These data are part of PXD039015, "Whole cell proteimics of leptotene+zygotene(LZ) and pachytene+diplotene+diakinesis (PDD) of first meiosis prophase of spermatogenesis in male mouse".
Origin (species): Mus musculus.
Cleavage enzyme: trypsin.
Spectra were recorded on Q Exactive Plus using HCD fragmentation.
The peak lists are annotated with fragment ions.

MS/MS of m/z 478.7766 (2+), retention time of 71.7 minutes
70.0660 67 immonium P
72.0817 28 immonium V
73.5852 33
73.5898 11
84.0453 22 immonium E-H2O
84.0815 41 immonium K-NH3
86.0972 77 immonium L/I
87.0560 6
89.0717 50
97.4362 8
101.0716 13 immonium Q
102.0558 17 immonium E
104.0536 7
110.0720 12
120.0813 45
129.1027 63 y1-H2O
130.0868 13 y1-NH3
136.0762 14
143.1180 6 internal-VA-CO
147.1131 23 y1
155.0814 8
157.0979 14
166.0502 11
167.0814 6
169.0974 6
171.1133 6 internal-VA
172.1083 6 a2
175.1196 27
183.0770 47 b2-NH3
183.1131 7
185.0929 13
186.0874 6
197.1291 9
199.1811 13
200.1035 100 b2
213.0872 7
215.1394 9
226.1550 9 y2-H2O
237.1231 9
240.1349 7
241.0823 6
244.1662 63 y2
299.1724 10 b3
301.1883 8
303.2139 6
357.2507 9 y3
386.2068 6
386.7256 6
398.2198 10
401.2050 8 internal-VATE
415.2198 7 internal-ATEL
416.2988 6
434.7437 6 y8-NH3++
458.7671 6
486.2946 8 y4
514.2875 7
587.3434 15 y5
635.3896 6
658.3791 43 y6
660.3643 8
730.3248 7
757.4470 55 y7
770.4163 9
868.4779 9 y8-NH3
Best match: AQVATELPK, 99%
Modified residues: none
Calculated mass: 955.5338 Da
Protein match: Chromodomain-helicase-DNA-binding protein 1-like (Chd1l, Q9CXF7)
Location: 258-266
Measured neutral mass: 955.539 Da